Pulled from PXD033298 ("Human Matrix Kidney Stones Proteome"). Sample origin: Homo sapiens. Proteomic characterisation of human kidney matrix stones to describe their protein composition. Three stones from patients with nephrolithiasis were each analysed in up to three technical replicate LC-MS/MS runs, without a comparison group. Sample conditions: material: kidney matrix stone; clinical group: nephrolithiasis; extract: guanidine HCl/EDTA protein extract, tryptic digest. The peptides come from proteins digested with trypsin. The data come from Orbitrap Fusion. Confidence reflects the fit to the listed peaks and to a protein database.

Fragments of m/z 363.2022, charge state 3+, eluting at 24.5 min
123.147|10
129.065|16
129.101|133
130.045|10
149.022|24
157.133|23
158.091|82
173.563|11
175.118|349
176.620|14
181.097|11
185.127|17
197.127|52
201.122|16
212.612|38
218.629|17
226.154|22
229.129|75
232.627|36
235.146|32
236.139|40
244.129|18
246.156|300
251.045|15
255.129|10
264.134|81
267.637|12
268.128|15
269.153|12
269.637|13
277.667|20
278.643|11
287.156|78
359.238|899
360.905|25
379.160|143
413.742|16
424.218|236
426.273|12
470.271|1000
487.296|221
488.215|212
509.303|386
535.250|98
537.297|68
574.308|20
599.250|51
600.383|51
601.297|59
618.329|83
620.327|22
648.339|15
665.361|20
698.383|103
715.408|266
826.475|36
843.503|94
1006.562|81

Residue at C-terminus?
Arginine, R.

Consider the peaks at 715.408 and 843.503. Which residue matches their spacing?
Difference 128.095, in line with lysine (K) (residue mass 128.095).

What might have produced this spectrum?
M(+15.99)PKDIQLAR
Reliability: 0.95
Close rivals: none

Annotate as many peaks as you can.
y1 at 175.118 | y2 at 246.156 | y3 at 359.238 | y4 at 487.296 | y5 at 600.383 | y6 at 715.408 | y7 at 843.503 | b4 at 488.215 | b5 at 601.297 | y1-NH3 at 158.091 | y2-NH3 at 229.129 | y4-NH3 at 470.271 | y6-NH3 at 698.383 | y7-NH3 at 826.475 | y7-NH3^2 at 413.742 | b2-CH4SO at 181.097 | b4-CH4SO at 424.218 | b5-CH4SO at 537.297 | b6-CH4SO at 665.361 | int(LA-CO) at 157.133 | int(LA) at 185.127 | int(PK) at 226.154 | int(KD) at 244.129

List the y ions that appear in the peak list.
y1, y2, y3, y4, y5, y6 and y7.

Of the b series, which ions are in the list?
b4 and b5.

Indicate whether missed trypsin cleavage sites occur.
1 missed, following K3.

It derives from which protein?
Histone H3.3 (H3-3A, P84243), residues 121 to 129 (shared; other genes: 4).